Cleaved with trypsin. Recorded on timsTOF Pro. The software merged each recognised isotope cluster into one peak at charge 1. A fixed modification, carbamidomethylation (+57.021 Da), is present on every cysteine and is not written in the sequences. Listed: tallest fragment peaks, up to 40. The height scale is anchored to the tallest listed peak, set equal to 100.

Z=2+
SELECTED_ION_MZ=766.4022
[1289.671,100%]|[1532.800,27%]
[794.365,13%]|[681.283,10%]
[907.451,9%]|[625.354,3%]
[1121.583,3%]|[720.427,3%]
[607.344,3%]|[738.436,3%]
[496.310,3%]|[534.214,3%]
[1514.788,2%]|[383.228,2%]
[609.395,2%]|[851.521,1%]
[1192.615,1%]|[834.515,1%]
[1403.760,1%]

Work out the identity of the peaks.
y4 = 534.214; y5 +F = 681.283; y6 +I = 794.365; y7 +I = 907.451; y8 +K[+86.0368] = 1121.583; y9 +A = 1192.615; y10 +P = 1289.671; b5 = 625.354; b6 +I = 738.436; b7 +I = 851.521; b5-18 = 607.344; b6-18 = 720.427; int PAK[+86.0368] = 383.228; int IPAK[+86.0368] = 496.310; int PAK[+86.0368]II = 609.395

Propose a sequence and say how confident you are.
EIPAK[+86.0368]IIFEDDR
Estimated probability: 90%

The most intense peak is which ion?
m/z 1289.671 represents y10, namely the last 10 residues (PAKIIFEDDR), charge 1+.

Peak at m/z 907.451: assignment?
The m/z 907.451 peak is y7, meaning the last 7 residues (IIFEDDR), charge 1+.

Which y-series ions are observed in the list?
y4, y5, y6, y7, y8, y9 and y10.